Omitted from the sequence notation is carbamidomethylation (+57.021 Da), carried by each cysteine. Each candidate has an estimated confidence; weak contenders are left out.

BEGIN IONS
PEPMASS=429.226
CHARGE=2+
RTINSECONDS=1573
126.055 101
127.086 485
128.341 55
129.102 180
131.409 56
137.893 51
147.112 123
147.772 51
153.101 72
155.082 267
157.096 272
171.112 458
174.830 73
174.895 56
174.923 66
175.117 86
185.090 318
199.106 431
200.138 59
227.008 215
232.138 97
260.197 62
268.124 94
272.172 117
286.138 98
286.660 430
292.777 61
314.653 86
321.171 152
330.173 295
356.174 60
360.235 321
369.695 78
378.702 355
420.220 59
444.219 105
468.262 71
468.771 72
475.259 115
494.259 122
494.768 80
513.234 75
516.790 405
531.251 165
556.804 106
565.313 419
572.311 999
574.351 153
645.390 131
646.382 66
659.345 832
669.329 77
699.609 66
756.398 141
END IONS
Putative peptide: TPSPDGRK
Match confidence: confident, 99%
Lower-ranked matches: n/a
Mods: none; Theoretical neutral mass: 856.4403 Da; Bond coverage: 6 of 7; Cleavage: one end was not made by the enzyme
Peak assignments:
- y1-H2O, 129.102
- y1, 147.112
- internal PS-CO, 157.096
- a2, 171.112
- internal PS, 185.090
- b2, 199.106
- b3-H2O, 268.124
- b3, 286.138
- y5²⁺, 286.660
- y6-H2O²⁺, 321.171
- y6²⁺, 330.173
- b7²⁺, 356.174
- y3, 360.235
- y7-H2O²⁺, 369.695
- y7²⁺, 378.702
- prec-H2O²⁺, 420.220
- y4, 475.259
- y5, 572.311
- y6, 659.345
- y7, 756.398

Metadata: Sample from Homo sapiens. Recorded for this sample: treatment: bait: KAT6A-TIF2 fusion. For digestion, trypsin was used. Spectra were acquired by HCD fragmentation; the instrument was Orbitrap Exploris 480.